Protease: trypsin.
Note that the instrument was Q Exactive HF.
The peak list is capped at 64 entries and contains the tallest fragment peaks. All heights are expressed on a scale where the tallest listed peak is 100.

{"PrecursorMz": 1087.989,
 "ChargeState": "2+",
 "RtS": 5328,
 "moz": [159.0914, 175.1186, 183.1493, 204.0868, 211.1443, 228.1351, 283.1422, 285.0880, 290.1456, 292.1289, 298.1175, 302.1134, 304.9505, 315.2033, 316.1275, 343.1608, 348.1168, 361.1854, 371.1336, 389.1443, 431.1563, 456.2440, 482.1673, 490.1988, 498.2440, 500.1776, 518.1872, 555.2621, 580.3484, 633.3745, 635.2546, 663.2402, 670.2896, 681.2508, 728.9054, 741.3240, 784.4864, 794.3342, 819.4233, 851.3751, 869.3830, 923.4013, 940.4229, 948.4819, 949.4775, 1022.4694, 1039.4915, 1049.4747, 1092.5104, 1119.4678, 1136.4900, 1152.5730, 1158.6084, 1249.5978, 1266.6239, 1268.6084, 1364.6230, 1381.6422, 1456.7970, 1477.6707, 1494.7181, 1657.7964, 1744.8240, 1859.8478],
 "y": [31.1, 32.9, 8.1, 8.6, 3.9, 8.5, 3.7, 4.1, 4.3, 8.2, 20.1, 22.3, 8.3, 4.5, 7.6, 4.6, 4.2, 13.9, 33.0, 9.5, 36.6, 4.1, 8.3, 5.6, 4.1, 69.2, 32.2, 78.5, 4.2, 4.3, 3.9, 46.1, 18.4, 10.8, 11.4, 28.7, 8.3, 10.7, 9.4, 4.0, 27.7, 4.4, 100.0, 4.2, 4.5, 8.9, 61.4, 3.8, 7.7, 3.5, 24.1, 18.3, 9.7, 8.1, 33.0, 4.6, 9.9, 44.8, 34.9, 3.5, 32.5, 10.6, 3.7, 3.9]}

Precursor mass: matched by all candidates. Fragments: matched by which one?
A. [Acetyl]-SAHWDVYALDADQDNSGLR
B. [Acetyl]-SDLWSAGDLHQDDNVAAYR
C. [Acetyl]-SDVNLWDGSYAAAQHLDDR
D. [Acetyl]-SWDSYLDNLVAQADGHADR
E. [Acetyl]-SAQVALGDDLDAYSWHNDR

D
Per candidate, the matched b and y ions number 1 for A, 1 for B, 2 for C, 23 for D and 2 for E.

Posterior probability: 99%
Fragment matches:
940.4229 → y9
555.2621 → y5
500.1776 → b4-H2O
1039.4915 → y10
663.2402 → b5-H2O
1381.6422 → y13
431.1563 → b3
1266.6239 → y12
371.1336 → internal-WDS-H2O
175.1186 → y1
1494.7181 → y14
518.1872 → b4
159.0914 → immonium W
741.3240 → y7
869.3830 → y8
1136.4900 → b9
302.1134 → internal-WD
298.1175 → b2-H2O
670.2896 → y6
1152.5730 → y11
361.1854 → y3
681.2508 → b5
794.3342 → b6
1657.7964 → y15
1364.6230 → y13-NH3
389.1443 → internal-WDS
1022.4694 → y10-NH3
228.1351 → internal-NL
1249.5978 → y12-NH3
316.1275 → b2
343.1608 → internal-LDN
923.4013 → y9-NH3
290.1456 → y2
498.2440 → y4
456.2440 → internal-LDNL
851.3751 → y8-H2O
1859.8478 → y17
1744.8240 → y16
1119.4678 → b9-NH3